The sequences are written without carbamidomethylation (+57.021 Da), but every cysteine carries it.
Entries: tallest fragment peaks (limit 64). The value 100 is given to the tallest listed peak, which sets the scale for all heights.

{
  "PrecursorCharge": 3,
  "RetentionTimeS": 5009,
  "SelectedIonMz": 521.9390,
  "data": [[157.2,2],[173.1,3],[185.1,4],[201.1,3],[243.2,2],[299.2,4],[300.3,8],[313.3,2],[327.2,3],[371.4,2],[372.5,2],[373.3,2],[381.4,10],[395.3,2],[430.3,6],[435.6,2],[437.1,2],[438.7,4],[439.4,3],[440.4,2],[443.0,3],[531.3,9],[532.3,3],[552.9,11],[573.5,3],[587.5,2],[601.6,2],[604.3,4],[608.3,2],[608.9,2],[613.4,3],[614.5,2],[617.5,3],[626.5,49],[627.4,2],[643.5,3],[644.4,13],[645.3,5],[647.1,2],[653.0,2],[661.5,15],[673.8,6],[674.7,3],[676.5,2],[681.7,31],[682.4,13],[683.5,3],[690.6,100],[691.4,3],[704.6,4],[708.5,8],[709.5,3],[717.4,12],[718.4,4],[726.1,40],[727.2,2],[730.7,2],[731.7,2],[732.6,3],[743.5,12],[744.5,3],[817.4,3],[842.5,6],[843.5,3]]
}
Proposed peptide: LAQFDLDTERVEK
Conf.: confident
Mods: none
Calculated mass: 1562.7940 Da
Share of listed intensity explained: 52%
Bonds covered: 6 of 12
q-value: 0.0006
Protein: ABC transporter permease (B9G79_06540, A0A1Z3N726)
Location: 455-467
Protein's organism: Bdellovibrio bacteriovorus
Order taken from the database: D5-D7, T8-E9, R10-K13
Assigned peaks:
y11++	690.6
y10++	626.5
y12++	726.1
y6-H2O	743.5
y9++	552.9
y6++	381.4
y4	531.3
b2	185.1
y6-H2O 13C	744.5
y4 13C	532.3
b3	313.3

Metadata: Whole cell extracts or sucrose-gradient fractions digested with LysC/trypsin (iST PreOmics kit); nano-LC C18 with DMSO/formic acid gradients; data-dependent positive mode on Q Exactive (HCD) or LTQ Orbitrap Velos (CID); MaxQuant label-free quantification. Conditions of this sample: organism: Bdellovibrio bacteriovorus; material: cells; extract: sucrose gradient top fraction (soluble cytosolic proteins); method: LTQ Orbitrap Velos, CID, 120 min stepped gradient. Enzyme used for proteolysis: trypsin. Fragment ions were generated by CID. Fragment masses are of low resolution, good to about 0.5 m/z.